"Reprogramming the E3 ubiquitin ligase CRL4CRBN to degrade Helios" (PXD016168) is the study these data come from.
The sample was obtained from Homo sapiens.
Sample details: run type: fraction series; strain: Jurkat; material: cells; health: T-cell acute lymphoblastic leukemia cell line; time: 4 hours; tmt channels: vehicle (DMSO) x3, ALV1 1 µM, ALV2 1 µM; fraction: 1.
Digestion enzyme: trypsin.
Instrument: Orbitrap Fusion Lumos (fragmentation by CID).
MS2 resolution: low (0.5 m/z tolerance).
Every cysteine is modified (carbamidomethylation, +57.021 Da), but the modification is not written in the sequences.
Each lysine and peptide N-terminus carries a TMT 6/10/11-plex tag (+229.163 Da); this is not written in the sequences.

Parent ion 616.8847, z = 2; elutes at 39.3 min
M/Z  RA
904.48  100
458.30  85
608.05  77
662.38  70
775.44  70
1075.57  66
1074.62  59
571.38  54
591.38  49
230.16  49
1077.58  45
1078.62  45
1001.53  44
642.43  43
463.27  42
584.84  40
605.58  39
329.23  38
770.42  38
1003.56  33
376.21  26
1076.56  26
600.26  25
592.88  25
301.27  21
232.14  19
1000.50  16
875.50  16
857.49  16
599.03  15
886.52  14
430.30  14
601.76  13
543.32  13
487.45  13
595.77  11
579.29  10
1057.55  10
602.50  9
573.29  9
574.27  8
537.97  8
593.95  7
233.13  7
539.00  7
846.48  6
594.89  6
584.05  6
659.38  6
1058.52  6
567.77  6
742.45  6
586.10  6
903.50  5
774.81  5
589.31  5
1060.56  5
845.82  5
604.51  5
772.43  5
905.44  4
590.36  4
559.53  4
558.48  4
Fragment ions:
y(1) +K 376.21
y(2) +S 463.27
y(3) +Q 591.38
y(4) +A 662.38
y(5) +L 775.44
y(6) +E 904.48
b(1) +V 329.23
b(2) +E 458.30
b(3) +L 571.38
b(4) +A 642.43
b(5) +Q 770.42
b(6) +S 857.49
y(3)-H2O 573.29
y(6)-H2O 886.52
a(1) 301.27
a(2) 430.30
a(3) 543.32
a(5) 742.45
precursor-H2O 2+ 608.05
y(6) iso1 905.44
Candidate: VELAQSK [99%]
Modifications: only the fixed ones; Share of listed intensity explained: 51%; Bonds covered: 6 of 6; Protein: Zinc finger protein 638 (ZNF638, Q14966); Protein's organism: Homo sapiens; Measured neutral mass: 1231.755 Da